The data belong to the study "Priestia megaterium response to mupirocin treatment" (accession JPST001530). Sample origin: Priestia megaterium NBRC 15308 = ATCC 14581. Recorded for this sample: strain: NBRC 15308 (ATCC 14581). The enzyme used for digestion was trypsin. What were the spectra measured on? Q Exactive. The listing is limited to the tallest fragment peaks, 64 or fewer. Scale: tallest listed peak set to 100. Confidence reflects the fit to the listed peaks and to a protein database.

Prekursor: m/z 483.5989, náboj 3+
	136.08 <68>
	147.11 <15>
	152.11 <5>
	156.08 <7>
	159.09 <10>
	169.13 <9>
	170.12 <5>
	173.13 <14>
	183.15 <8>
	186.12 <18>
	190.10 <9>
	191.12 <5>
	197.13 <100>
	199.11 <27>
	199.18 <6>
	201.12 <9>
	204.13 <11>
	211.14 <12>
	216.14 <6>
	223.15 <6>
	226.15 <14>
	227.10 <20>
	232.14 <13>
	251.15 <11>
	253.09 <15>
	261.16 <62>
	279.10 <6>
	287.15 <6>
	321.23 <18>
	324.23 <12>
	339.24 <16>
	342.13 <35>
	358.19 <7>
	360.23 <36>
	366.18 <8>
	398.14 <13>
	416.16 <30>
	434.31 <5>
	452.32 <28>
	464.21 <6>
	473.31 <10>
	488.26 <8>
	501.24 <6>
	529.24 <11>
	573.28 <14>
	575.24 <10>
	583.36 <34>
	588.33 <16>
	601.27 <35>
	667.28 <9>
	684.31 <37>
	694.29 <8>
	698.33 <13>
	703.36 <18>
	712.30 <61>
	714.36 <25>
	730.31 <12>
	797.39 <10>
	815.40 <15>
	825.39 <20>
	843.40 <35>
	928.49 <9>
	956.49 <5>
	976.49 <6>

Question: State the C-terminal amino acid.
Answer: Lysine, K.

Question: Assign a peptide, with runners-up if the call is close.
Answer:
1. KPILMYDDLVGGK [very high]

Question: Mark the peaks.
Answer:
immonium Y: 136.08
y1: 147.11
y2-H2O: 186.12
y2: 204.13
b2: 226.15
y3: 261.16
b3-H2O: 321.23
int(PIL): 324.23
b3: 339.24
y4: 360.23
b4-H2O: 434.31
b4: 452.32
y5: 473.31
b5: 583.36
y6: 588.33
y7: 703.36
b8: 976.49

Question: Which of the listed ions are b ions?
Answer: b2, b3, b4, b5 and b8.

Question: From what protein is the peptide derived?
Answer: Bacillithiol biosynthesis deacetylase BshB1 (bshB1, A0A0B6ALF4), residues 224 to 236.

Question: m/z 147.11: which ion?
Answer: Peak at m/z 147.11, assigned y1: the last residue (K), charge 1+.

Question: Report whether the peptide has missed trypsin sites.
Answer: Missed cleavages: none.